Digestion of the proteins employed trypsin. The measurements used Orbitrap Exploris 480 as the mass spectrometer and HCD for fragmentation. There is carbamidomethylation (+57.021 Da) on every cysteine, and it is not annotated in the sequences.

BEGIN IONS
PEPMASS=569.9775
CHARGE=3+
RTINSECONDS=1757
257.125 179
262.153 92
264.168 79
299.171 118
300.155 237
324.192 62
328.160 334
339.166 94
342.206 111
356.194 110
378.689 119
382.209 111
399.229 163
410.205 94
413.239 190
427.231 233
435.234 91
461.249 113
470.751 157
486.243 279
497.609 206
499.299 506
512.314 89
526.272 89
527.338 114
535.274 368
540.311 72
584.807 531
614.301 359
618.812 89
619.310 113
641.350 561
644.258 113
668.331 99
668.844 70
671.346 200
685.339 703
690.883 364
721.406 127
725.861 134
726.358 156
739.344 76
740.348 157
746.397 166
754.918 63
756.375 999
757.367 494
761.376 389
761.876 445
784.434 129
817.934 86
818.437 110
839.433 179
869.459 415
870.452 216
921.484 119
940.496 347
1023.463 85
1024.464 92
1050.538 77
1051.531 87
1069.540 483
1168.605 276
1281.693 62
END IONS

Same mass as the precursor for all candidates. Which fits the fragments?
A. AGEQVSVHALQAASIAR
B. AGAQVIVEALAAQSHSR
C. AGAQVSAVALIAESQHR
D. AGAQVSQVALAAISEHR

Answer: B (AGAQVIVEALAAQSHSR).

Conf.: 0.99
Peak labels: y2 262.153, y4 486.243, y5 614.301, y6 685.339, y7 756.375, y7 2+ 378.689, y8 869.459, y8 2+ 435.234, y9 940.496, y9 2+ 470.751, y10 1069.540, y10 2+ 535.274, y11 1168.605, y11 2+ 584.807, y12 1281.693, y12 2+ 641.350, y13 2+ 690.883, y14 2+ 754.918, b4 328.160, b5 427.231, b6 540.311, y7-NH3 739.344, y10-H2O 1051.531, y10-H2O 2+ 526.272, y14-NH3 2+ 746.397, b5-NH3 410.205, int. GAQ 257.125, int. AQV 299.171, int. VEA 300.155, int. GAQV 356.194, int. IVEA 413.239
Further peaks fit a co-eluting peptide: ALADVWEHLGDPVQR [z=3] - y4 499.299, y6 671.346, y7 784.434, y9 1050.538